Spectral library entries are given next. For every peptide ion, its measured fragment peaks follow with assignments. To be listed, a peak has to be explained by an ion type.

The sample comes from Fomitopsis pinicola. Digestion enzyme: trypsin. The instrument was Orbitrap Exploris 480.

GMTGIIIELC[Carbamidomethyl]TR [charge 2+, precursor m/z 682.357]
161.075 157 a2
175.120 196 y1
189.069 147 b2
329.128 130 b4-H2O
549.281 228 y4
678.326 270 y5
791.409 742 y6
904.495 999 y7
1074.608 252 y9
1175.659 124 y10
How sure: 0.99